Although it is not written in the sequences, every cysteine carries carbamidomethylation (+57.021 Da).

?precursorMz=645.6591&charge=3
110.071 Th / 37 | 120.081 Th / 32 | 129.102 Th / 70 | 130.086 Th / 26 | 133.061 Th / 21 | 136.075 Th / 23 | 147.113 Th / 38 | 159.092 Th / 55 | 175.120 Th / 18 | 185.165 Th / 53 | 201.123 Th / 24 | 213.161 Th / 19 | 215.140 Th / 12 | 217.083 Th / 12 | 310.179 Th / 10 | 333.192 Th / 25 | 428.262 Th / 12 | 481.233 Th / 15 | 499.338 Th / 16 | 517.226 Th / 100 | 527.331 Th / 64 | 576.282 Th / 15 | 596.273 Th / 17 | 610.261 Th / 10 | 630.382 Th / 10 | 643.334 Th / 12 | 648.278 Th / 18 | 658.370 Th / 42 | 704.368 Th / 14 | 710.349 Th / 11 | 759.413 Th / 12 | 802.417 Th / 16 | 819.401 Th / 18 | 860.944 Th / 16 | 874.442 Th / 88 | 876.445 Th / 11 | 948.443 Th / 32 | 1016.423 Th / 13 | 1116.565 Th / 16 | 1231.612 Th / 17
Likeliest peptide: GRLTVMTDLEDKNEWK (prob. 99%)
Theoretical neutral mass: 1933.9568 Da
Precursor error: -0.7 ppm
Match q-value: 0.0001
Source protein: Vesicular integral-membrane protein VIP36 (LMAN2, Q12907)
Residues: 222-237
Precursor neutral mass: 1933.955 Da
Residues the ladder does not order: G1-T4, N13-E14
Assigned peaks: y1+ at 147.113; y2+ at 333.192; y4+ at 576.282; y5+ at 704.368; y6+ at 819.401; y7+ at 948.443; b4+ at 428.262; b5+ at 527.331; b6+ at 658.370; b7+ at 759.413; b8+ at 874.442; b10+ at 1116.565; b11+ at 1231.612; y1-H2O+ at 129.102; y1-NH3+ at 130.086; a5+ at 499.338; int TV at 201.123; int LT at 215.140; int TD at 217.083; imm W at 159.092

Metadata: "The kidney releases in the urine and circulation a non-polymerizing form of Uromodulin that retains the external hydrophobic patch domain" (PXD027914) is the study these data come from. Sampled organism(s): Homo sapiens. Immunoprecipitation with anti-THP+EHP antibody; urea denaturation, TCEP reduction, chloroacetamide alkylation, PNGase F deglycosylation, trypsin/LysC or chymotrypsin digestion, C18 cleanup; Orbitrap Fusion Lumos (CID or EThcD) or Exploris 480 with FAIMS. The sample: material: urine; method: Orbitrap Exploris 480, FAIMS 3 compensation voltages, 180 min gradient. Protease used: trypsin. The peptide ions were fragmented by HCD.